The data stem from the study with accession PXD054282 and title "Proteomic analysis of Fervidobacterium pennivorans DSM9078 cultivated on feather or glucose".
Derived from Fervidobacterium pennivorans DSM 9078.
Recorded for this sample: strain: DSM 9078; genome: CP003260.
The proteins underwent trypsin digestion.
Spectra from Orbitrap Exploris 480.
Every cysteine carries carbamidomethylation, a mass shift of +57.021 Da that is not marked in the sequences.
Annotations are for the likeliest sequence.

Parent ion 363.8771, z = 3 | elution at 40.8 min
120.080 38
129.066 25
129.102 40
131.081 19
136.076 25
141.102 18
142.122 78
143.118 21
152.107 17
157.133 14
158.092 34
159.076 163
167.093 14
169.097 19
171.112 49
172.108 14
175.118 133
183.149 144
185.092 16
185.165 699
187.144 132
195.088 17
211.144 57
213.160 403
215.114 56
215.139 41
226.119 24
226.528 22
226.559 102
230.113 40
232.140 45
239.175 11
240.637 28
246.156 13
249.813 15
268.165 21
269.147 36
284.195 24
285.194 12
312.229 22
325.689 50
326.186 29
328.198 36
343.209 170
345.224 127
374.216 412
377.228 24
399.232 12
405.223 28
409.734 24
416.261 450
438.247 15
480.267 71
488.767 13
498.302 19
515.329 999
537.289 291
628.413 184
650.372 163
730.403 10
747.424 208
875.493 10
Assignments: 175.118 = y1 +R, 246.156 = y2 +A, 343.209 = y3 +P, 172.108 = y3^2, 480.267 = y4 +H, 240.637 = y4^2, 537.289 = y5 +G, 269.147 = y5^2, 650.372 = y6 +L, 325.689 = y6^2, 409.734 = y8^2 +AP, 875.493 = y9 +G, 438.247 = y9^2, 488.767 = y10^2 +T, 215.139 = b2 +IT, 747.424 = b8, 374.216 = b8^2, 158.092 = y1-NH3, 326.186 = y3-NH3, 730.403 = y7-NH3, 187.144 = a2, 226.119 = GAP internal, 230.113 = TGA internal, 268.165 = PLG internal, 405.223 = PLGH internal
Best match: ITGAPLGHPAR - confident, 99%
Calculated monoisotopic mass: 1088.6091 Da
Error: +0.4 ppm
Intensity explained: 33%
Bonds covered: 9 of 10
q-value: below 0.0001
Organism: Fervidobacterium pennivorans
Measured neutral mass: 1088.609 Da
Specificity: one end was not made by the enzyme
Order not fixed by the main ion series: A4-P5